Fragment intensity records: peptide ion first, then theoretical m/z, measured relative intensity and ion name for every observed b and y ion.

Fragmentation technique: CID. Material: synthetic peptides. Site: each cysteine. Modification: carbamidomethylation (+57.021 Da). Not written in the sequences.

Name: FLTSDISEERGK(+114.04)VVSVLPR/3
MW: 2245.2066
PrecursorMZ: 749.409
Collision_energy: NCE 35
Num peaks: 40
242.666 4 y4²⁺
261.160 11 b2
272.172 3 y2
286.182 2 y5²⁺
362.207 7 b3
385.256 6 y3
449.239 2 b4
484.324 8 y4
506.319 2 y8²⁺
534.830 8 y9²⁺
564.266 10 b5
571.356 25 y5
589.788 9 b10²⁺
612.880 16 y10²⁺
618.299 9 b11²⁺
670.425 42 y6
677.350 51 b6
739.368 47 b12²⁺
741.923 11 y12²⁺
764.383 6 b7
769.493 19 y7
785.439 94 y13²⁺
788.902 25 b13²⁺
838.436 16 b14²⁺
841.981 28 y14²⁺
881.952 8 b15²⁺
893.425 7 b8
899.495 45 y15²⁺
931.486 8 b16²⁺
943.010 49 y16²⁺
988.028 5 b17²⁺
993.534 100 y17²⁺
1011.631 5 y8
1022.468 8 b9
1036.555 2 b18²⁺
1050.076 10 y18²⁺
1068.652 4 y9
1178.569 3 b10
1224.754 1 y10
1235.590 3 b11

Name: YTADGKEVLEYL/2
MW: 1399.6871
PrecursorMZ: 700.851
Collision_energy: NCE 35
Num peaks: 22
265.118 8 b2
295.165 44 y2
318.653 3 b6²⁺
424.208 7 y3
451.182 7 b4
475.763 2 y8²⁺
489.251 2 b9²⁺
508.204 1 b5
537.292 10 y4
553.772 21 b10²⁺
568.795 2 y10²⁺
619.319 1 y11²⁺
635.304 100 b11²⁺
765.403 5 y6
864.410 24 b8
893.498 2 y7
950.519 9 y8
977.494 37 b9
1065.546 6 y9
1106.536 93 b10
1136.583 17 y10
1269.600 5 b11

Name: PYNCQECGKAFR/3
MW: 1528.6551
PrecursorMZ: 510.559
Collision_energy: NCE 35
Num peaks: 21
175.119 2 y1
261.123 9 b2
289.674 1 y5²⁺
322.187 3 y2
369.689 8 y6²⁺
375.166 4 b3
393.224 11 y3
434.211 1 y7²⁺
498.240 9 y8²⁺
521.319 2 y4
535.197 2 b4
569.226 3 b9²⁺
578.341 25 y5
635.277 100 y10²⁺
663.255 2 b5
678.279 2 b11²⁺
716.808 53 y11²⁺
738.372 5 y6
792.298 3 b6
867.414 2 y7
995.473 1 y8